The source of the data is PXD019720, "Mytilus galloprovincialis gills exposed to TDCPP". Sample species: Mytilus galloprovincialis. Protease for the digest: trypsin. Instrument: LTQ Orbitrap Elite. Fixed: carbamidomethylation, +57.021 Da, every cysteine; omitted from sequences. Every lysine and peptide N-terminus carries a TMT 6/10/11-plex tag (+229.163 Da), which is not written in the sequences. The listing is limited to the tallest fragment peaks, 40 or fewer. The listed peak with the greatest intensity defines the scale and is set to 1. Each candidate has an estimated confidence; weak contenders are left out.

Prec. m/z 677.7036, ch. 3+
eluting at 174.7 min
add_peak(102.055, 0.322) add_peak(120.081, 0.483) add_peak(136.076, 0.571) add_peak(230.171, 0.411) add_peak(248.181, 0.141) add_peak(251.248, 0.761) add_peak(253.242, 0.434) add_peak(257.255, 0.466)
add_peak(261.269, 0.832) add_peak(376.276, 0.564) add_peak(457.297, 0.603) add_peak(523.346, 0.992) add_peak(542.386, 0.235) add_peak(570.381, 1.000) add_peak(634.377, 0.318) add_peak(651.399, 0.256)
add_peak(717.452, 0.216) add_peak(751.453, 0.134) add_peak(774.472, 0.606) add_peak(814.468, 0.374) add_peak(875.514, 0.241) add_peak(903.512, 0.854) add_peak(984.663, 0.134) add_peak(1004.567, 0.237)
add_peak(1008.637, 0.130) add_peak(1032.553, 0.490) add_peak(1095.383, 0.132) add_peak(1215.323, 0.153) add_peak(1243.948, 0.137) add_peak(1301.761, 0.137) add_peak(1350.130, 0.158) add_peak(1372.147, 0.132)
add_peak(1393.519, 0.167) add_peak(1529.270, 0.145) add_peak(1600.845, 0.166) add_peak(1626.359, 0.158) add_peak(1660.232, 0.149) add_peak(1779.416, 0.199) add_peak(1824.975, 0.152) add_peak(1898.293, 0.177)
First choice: LNIFGEEANYQFK
Est. probability: 99%
Not ruled out: none found
PTMs: only the fixed ones | Elemental formula: C89[13C]8H145N19[15N]2O26 | Monoisotopic mass: 2030.0879 Da | Error: +0.5 ppm | Backbone bonds with an ion: 10 of 12 | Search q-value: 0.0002 | Protein: 3-hydroxyanthranilate 3,4-dioxygenase (MGAL_10B064668, A0A8B6H4A0) | Location: 192-204 | Organism: Mytilus galloprovincialis | Neutral mass: 2030.089 Da | Residues the ladder does not order: L1-N2, A8-N9
Identified fragments:
m/z 102.055: imm E
m/z 120.081: imm F
m/z 136.076: imm Y
m/z 230.171: whole tag
m/z 376.276: y1
m/z 457.297: b2
m/z 523.346: y2
m/z 542.386: a3
m/z 570.381: b3
m/z 634.377: y3-17
m/z 651.399: y3
m/z 717.452: b4
m/z 774.472: b5
m/z 814.468: y4
m/z 875.514: a6
m/z 903.512: b6
m/z 1004.567: a7
m/z 1032.553: b7